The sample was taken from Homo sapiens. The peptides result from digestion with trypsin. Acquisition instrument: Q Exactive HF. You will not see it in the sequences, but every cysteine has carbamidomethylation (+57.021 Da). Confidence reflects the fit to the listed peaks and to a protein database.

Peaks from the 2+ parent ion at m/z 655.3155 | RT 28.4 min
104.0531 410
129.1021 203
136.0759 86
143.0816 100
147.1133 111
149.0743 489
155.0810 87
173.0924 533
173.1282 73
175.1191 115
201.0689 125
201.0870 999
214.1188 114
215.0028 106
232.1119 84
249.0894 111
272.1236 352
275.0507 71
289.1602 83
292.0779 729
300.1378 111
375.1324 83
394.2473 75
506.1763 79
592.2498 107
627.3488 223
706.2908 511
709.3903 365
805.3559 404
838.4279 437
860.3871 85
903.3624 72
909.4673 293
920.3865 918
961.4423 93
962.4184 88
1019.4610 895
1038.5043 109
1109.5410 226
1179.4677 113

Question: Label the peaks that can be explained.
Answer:
- y1 +K, 147.1133
- y7, 709.3903
- y8 +Q(deam), 838.4279
- y9 +A, 909.4673
- y10 +Q(deam), 1038.5043
- y11 +A, 1109.5410
- b2 +AE, 201.0870
- b3 +A, 272.1236
- y1-H2O, 129.1021
- a2, 173.0924
- imm(Y), 136.0759

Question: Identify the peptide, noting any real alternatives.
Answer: AEAQ(deam)AQ(deam)YSAAVAK
Estimated confidence: 99%

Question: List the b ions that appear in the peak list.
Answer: b2 and b3.

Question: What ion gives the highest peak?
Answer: Identity of m/z 201.0870: b2 - the first 2 residues (AE), charge 1+.